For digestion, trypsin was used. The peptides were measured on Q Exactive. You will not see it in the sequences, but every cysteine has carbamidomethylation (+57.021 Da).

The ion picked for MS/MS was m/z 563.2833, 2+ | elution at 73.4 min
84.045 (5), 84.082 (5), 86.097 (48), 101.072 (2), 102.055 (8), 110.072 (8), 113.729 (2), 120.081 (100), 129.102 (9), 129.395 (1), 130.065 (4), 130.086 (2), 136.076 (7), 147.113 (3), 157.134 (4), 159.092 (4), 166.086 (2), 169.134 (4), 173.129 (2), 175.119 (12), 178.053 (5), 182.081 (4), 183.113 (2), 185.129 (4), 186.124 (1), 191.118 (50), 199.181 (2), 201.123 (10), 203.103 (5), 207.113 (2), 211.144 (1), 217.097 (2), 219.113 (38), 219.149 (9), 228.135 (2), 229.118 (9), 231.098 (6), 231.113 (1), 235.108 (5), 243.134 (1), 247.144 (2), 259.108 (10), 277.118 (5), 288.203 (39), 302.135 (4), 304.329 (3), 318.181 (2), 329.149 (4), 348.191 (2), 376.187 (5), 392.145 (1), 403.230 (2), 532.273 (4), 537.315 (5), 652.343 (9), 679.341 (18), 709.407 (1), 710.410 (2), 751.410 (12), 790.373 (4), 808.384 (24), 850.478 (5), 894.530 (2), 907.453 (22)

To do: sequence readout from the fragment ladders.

Neutral precursor mass: 1124.552 Da, from m/z 563.2833 at charge 2+.

With water plus a proton (19.018) as the starting point, the y ladder from the C-terminus reads:
y1 175.119: +156.101 = R
y2 288.203: +113.084 = L/I
y3 403.230: +115.027 = D
y4 532.273: +129.043 = E
y5 679.341: +147.068 = F
y6 808.384: +129.043 = E
y7 907.453: +99.069 = V
MH+ exceeds the last y ion by 218.11, corresponding to a gap (could be A + F, in either order)

Reading from the N-terminal end, the b series starts at a proton (1.007):
b2 219.113: +218.106 = a gap (could be A + F, in either order)
b3 318.181: +99.068 = V

These steps get as far as (218.106 Da)VEFEDLR, leaving the gaps open. Each L may be isoleucine.

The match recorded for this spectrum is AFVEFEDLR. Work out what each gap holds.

The gap of 218.106 is AF, calculated 218.106.
Its calculated mass is 1124.550 Da, and the precursor gives 1124.552.

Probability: 0.99
Fragment matches:
  175.119 y1 +R
  288.203 y2 +L
  403.230 y3 +D
  532.273 y4 +E
  679.341 y5 +F
  808.384 y6 +E
  907.453 y7 +V
  219.113 b2 +AF
  318.181 b3 +V
  790.373 y6-H2O
  191.118 a2
  201.123 internal VE-CO
  219.149 internal FV-CO
  229.118 internal VE
  247.144 internal FV
  259.108 internal EF-H2O
  277.118 internal EF
  376.187 internal FVE
  392.145 internal FED
  84.045 Imm-E-H2O
  86.097 Imm-L/I
  102.055 Imm-E
  120.081 Imm-F